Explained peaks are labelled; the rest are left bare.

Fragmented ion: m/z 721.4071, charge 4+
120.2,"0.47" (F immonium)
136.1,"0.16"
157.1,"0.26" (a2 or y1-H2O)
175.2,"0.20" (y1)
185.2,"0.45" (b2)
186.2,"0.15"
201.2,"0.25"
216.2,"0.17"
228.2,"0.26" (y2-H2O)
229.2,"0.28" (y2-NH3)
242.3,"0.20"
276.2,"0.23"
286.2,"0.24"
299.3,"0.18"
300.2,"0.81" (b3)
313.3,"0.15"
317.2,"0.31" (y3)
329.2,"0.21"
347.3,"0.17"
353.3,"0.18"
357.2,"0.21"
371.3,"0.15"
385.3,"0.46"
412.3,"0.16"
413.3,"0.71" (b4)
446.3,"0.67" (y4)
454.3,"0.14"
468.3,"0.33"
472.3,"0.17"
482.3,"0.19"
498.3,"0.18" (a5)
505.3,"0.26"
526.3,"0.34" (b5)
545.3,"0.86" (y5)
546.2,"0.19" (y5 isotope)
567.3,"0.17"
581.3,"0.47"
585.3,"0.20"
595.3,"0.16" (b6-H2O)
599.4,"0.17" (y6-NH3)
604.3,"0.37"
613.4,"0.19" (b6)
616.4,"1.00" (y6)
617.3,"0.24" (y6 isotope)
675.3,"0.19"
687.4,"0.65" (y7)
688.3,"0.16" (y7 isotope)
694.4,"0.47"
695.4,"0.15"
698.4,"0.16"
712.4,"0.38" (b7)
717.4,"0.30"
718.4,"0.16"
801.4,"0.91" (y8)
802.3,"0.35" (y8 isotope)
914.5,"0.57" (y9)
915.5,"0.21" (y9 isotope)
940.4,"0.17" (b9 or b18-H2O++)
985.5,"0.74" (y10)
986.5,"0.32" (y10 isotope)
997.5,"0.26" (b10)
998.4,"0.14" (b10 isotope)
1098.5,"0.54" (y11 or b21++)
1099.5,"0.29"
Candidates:
  IADIISVIDGIAFQTNILALNAAVEAAR (confidence 99%)
Formula: C129H216N34O40; Calculated mass: 2881.5913 Da; Mass error: +2.8 ppm; Matched intensity: 64%; Cleavages seen: 16 of 27; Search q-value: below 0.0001

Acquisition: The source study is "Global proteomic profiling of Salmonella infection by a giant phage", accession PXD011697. The material is from Salmonella phage SPN3US. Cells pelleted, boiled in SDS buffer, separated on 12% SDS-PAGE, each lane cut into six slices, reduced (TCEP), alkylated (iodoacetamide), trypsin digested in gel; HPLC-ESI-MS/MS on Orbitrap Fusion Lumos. Sample details: material: cells; medium: M9CA medium with glucose. The digesting enzyme was trypsin. The peptides were measured on Orbitrap Fusion Lumos. Fragment tolerance: 0.5 m/z.